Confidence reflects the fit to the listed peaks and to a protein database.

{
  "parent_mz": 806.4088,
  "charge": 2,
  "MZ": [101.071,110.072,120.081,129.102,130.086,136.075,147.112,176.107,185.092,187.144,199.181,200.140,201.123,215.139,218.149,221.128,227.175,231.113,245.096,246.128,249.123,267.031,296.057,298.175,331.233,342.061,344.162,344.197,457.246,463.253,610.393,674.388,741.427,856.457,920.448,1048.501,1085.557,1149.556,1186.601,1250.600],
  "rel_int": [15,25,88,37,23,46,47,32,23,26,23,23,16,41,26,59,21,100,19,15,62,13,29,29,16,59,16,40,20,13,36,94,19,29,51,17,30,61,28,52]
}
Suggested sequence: FTLTTQDMPM[Oxidation]VLAK, 98%
Mods: oxidation on M10
Formula: C71H118N16O22S2
Precursor error: -1.1 ppm
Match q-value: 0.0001
Taxon: Danio rerio
Order taken from the database: F1-T2, D7-M8, P9-V11
Marked peaks:
231.11: b2-H2O
674.39: y6
120.08: imm. F
249.12: b2
1149.56: y10
221.13: a2
1250.60: y11
920.45: y8
147.11: y1
215.14: internal-TL
344.20: b3-H2O
129.10: y1-H2O
610.39: y6-CH4SO
1085.56: y10-CH4SO
856.46: y8-CH4SO
1186.60: y11-CH4SO
218.15: y2
187.14: internal-TL-CO
200.14: y2-H2O
130.09: y1-NH3
457.25: internal-PM[Oxidation]VL
245.10: internal-PM[Oxidation]
741.43: y7-CH4SO
1048.50: y9
344.16: internal-PM[Oxidation]V
201.12: y2-NH3
331.23: y3
101.07: imm. Q
463.25: b4

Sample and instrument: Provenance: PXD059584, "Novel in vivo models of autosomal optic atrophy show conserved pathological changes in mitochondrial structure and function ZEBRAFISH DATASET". This sample is of Danio rerio origin. The sample: material: larval heads. Digestion was done with trypsin. Instrument = Q Exactive. The peak lists were processed by MaxQuant, which moves fragments of known charge to their 1+ m/z.